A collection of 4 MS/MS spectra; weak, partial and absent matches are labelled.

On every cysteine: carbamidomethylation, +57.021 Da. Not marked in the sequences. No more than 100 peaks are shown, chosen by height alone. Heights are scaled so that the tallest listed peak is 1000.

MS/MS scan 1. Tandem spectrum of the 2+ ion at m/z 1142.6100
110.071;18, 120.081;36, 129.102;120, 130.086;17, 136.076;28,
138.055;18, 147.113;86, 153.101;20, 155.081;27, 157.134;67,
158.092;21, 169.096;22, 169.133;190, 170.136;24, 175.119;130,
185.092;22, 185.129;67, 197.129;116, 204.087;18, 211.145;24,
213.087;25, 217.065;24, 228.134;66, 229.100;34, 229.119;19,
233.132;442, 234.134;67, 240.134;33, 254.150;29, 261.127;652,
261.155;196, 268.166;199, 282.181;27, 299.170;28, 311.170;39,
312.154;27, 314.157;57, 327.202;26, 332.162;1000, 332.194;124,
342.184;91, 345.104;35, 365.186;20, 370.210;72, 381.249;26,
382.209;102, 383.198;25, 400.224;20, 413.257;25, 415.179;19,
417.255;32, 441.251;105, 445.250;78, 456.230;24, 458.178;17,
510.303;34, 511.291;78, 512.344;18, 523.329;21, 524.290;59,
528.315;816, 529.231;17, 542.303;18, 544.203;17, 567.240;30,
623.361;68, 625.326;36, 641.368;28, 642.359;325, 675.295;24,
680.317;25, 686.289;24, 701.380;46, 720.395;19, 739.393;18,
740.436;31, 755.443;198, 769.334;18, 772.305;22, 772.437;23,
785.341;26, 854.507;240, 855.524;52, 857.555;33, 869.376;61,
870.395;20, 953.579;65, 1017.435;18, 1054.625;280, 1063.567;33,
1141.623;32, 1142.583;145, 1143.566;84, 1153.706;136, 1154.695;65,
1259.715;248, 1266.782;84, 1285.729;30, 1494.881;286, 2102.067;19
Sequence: M(ox)IAIDDNPMLVTVVLNPVANK at M+1
Match probability: 0.99
Mods: oxidation on M1
Molecular formula: C100H171N25O31S2
Explained intensity: 74%
Cleavages seen: 16 of 20
Peak identities:
- 129.10: y1-H2O
- 130.09: y1-NH3
- 147.11: y1
- 157.13: internal IA-CO
- 185.13: internal IA
- 197.13: b2-CH4SO
- 228.13: internal LN
- 229.10: internal PM
- 229.12: internal ID
- 233.13: a2
- 234.13: a2 isotope
- 261.13: b2
- 261.16: y2
- 268.17: b3-CH4SO
- 311.17: internal NPV
- 314.16: b3-H2O
- 327.20: internal VLN
- 332.16: b3
- 332.19: y3
- 342.18: internal PML
- 345.10: internal DDN
- 381.25: b4-CH4SO
- 382.21: internal NPVA
- 417.26: a4
- 441.25: internal PMLV
- 445.25: b4
- 456.23: internal NPML
- 511.29: y5-NH3
- 528.32: y5
- 542.30: internal PMLVT
- 625.33: y6-NH3
- 641.37: internal PMLVTV
- 642.36: y6
- 675.30: b6
- 755.44: y7
- 854.51: y8
- 869.38: b8-NH3
- 953.58: y9
- 1017.44: b9
- 1054.63: y10
- 1153.71: y11
- 1266.78: y12
- 1494.88: y14

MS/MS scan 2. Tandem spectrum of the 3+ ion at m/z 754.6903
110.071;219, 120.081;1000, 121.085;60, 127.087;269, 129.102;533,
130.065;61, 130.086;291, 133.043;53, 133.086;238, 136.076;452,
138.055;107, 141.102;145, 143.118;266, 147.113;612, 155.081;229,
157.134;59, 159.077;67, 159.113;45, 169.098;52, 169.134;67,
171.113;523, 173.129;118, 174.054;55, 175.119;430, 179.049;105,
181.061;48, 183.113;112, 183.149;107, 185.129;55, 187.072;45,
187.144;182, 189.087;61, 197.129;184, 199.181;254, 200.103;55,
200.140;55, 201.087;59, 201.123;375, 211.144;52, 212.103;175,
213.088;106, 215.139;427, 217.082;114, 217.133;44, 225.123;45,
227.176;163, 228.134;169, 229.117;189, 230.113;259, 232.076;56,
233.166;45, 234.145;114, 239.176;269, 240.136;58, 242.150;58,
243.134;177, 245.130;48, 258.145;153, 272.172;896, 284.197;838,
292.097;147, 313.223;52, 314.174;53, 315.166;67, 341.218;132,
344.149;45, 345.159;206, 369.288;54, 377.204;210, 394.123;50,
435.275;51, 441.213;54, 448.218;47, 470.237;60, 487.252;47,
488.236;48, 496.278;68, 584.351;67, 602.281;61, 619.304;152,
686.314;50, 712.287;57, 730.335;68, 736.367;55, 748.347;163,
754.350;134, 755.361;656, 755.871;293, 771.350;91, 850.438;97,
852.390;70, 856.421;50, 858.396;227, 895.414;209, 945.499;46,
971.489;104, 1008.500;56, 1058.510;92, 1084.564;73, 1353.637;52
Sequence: SGM(ox)LAAEAAMDLIISGEATHEK at M+1
Match probability: 0.55
Not ruled out: anything else, 0.45
Peak identities:
- 110.07: immonium H
- 129.10: y1-H2O
- 130.09: y1-NH3
- 147.11: y1
- 258.15: y2-H2O
- 292.10: b3
- 858.40: y8
- 971.49: y9
- 1084.56: y10

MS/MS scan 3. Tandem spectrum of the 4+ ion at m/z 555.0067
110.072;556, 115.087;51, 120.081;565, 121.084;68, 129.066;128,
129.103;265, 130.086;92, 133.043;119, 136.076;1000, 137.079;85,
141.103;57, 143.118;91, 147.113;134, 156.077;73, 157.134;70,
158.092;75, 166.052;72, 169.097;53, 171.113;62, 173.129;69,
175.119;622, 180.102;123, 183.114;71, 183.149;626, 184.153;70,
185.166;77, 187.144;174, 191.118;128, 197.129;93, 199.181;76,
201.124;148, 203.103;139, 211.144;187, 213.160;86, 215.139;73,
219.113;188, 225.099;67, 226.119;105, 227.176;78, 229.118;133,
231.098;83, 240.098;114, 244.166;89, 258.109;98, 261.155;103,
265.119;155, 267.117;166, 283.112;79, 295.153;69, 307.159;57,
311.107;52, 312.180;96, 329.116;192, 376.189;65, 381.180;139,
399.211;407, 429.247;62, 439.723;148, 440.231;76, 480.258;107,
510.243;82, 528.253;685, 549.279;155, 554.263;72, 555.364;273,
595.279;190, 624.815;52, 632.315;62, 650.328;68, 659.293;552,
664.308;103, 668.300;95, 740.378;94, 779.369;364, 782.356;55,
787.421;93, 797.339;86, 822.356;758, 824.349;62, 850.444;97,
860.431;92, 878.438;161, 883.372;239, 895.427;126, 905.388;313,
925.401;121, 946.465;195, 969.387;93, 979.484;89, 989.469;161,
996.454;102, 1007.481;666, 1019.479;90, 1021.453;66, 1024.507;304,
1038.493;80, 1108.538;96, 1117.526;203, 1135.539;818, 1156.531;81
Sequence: PISNHTEVEQLM(ox)YMESHR
Match probability: 0.99
Mods: oxidation on M12
Molecular formula: C93H145N27O32S2
Explained intensity: 59%
Cleavages seen: 14 of 17
Peak identities:
- 110.07: immonium H
- 136.08: immonium Y
- 137.08: immonium Y isotope
- 158.09: y1-NH3
- 173.13: internal IS-CO
- 175.12: y1
- 183.11: internal IS-H2O
- 183.15: a2
- 184.15: a2 isotope
- 201.12: internal IS
- 203.10: internal TE-CO
- 211.14: b2
- 225.10: internal SH
- 229.12: internal EV
- 231.10: internal TE
- 240.10: internal EQ-H2O
- 258.11: internal EQ
- 283.11: internal M(ox)Y-CO
- 295.15: y2-NH3
- 311.11: internal M(ox)Y
- 312.18: y2
- 381.18: b7-H2O^2
- 399.21: y3
- 439.72: b8^2
- 510.24: y4-H2O
- 528.25: y4
- 549.28: b5
- 624.82: b11^2
- 632.32: b6-H2O
- 650.33: b6
- 659.29: y5
- 779.37: b7
- 822.36: y6
- 850.44: a8
- 860.43: b8-H2O
- 878.44: b8
- 969.39: y7
- 979.48: a9
- 989.47: b9-H2O
- 1007.48: b9
- 1117.53: b10-H2O
- 1135.54: b10

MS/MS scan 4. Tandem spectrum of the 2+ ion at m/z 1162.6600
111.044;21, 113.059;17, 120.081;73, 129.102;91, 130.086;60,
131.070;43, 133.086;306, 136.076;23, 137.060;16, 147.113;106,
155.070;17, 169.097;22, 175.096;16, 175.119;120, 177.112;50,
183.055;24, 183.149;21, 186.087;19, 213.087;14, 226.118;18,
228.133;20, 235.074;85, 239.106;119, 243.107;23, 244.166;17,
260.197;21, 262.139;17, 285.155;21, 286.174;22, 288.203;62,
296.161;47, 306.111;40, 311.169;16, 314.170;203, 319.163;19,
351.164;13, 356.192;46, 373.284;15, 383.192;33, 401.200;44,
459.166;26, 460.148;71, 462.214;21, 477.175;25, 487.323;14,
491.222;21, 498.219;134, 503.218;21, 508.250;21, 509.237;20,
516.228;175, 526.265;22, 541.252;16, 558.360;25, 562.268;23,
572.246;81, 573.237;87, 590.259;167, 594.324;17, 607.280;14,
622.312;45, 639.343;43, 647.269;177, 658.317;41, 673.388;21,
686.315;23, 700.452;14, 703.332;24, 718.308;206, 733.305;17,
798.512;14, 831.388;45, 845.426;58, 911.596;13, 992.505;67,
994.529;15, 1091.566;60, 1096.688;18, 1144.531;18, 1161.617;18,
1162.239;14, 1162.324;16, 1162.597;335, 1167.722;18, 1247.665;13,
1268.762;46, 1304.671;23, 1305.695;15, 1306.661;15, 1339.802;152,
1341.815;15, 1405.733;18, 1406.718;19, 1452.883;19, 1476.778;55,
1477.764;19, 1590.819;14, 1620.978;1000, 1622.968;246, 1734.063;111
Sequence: SM(ox)AGNIIPAIATANAIVAGLAVLR at M+1
Match probability: 0.99
Mods: oxidation on M2
Molecular formula: C102H179N29O30S
Explained intensity: 39%
Cleavages seen: 14 of 23
Peak identities:
- 175.12: y1
- 228.13: internal VAG
- 235.07: b2
- 243.11: internal AGN
- 285.16: internal GNI
- 286.17: internal IAT
- 288.20: y2
- 306.11: b3
- 356.19: internal AGNI
- 459.17: b5-H2O
- 460.15: b5-NH3
- 477.18: b5
- 572.25: b6-H2O
- 573.24: b6-NH3
- 590.26: b6
- 639.34: b7-CH4SO
- 686.32: b7-NH3
- 703.33: b7
- 798.51: y8
- 911.60: y9
- 1096.69: y11
- 1167.72: y12
- 1268.76: y13
- 1339.80: y14
- 1452.88: y15
- 1620.98: y17
- 1734.06: y18

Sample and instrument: Species in the dataset: Spodoptera frugiperda and Trichoplusia ni. Digest: trypsin. These are deconvoluted peaks, so an ion of higher charge, the precursor included, can appear at its 1+ m/z.